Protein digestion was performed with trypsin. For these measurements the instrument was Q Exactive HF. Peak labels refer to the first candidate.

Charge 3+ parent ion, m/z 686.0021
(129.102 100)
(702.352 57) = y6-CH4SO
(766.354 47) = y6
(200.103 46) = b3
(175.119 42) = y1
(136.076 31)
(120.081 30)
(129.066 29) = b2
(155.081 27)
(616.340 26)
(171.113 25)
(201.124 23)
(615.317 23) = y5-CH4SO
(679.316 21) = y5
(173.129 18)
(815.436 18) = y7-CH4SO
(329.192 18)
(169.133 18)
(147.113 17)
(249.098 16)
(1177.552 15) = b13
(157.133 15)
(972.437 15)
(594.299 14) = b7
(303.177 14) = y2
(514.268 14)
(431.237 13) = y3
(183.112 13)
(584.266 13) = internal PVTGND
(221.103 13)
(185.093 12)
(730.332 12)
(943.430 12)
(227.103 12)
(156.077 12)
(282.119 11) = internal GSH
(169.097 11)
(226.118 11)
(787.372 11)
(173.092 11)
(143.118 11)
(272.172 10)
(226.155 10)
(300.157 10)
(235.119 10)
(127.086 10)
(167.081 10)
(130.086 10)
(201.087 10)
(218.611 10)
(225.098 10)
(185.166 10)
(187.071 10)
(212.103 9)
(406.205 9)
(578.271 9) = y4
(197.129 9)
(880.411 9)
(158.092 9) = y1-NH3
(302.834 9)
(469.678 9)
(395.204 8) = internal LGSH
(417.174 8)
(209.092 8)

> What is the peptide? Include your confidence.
{"GAALGSHPVTGNDLSTM(+15.99)QQR": "near certain, 99%"}

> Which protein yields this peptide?
Eisosome protein 1 (ALT_0790, A0AAN4PBB5, Aspergillus lentulus), residues 745 to 764 (other genes whose proteins hold it: 1).